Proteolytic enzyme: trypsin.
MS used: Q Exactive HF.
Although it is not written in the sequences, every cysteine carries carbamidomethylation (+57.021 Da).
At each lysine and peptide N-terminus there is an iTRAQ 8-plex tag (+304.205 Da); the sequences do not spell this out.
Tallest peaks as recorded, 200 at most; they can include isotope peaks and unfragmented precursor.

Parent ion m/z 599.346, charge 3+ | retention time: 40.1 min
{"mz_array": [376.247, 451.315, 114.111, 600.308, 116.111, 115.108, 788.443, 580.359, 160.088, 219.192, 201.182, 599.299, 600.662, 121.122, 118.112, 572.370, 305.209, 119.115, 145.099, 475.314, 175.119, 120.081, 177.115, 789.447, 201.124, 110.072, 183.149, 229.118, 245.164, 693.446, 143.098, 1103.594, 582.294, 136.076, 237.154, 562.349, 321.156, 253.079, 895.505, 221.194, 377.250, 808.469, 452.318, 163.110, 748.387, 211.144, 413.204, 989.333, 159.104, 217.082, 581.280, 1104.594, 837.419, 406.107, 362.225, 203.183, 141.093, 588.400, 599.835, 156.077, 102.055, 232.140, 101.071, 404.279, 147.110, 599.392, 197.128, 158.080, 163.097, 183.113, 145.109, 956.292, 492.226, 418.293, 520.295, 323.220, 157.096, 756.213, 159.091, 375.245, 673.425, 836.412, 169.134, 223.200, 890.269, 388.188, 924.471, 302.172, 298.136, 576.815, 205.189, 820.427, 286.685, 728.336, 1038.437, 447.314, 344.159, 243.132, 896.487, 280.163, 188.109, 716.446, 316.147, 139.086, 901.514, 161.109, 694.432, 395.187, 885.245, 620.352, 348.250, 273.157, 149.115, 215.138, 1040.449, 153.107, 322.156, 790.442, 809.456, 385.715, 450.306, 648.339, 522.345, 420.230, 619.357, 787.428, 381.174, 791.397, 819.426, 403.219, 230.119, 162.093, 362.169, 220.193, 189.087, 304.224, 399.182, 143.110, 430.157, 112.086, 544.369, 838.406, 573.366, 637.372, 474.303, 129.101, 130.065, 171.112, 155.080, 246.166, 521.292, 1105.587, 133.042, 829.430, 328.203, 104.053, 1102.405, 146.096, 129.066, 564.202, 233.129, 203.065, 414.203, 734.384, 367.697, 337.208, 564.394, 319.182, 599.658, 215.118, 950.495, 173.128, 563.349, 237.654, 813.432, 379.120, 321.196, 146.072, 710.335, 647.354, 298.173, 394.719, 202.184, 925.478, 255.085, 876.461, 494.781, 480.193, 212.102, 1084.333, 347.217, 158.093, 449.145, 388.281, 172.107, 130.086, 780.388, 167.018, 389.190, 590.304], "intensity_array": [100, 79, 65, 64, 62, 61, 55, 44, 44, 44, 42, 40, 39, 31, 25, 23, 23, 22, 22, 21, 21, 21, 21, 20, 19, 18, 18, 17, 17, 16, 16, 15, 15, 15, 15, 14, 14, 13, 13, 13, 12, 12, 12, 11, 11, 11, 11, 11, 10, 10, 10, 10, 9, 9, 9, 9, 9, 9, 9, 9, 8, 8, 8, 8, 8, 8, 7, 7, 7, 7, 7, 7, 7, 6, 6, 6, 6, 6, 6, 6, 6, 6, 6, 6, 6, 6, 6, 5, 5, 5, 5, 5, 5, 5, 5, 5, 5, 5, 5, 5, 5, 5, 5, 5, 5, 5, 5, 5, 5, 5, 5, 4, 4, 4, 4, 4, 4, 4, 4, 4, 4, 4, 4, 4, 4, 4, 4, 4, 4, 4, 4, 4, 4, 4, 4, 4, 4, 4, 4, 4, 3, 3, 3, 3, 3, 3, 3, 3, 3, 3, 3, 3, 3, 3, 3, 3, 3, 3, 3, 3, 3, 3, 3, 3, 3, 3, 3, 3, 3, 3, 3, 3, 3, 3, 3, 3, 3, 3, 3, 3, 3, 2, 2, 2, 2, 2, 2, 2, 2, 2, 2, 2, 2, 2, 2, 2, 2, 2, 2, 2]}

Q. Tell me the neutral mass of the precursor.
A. That works out to 1795.016 Da: (m/z − 1.00728) × 3.

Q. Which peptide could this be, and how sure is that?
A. APVTDLSDLEK
Confidence: 99%
Runners-up: none found

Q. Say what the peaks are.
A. Imm-E at 102.055; reporter at 114.111; reporter at 115.108; reporter at 116.111; reporter at 118.112; reporter at 119.115; reporter at 121.122; internal PVT-H2O at 280.163; internal VTD-H2O at 298.136; internal PVT at 298.173; cleaved tag at 305.209; internal VTD at 316.147; a1 at 348.250; b1 at 376.247; b1 iso1 at 377.250; internal PVTD at 413.204; y1 at 451.315; y1 iso1 at 452.318; a3 at 544.369; y2-H2O at 562.349; y2-H2O iso1 at 563.349; b3 at 572.370; y2 at 580.359; b4 at 673.425; y3 at 693.446; b5 at 788.443; b5 iso1 at 789.447; y4 at 808.469; y5 at 895.505; b6 at 901.514; b8 at 1103.594; b8 iso1 at 1104.594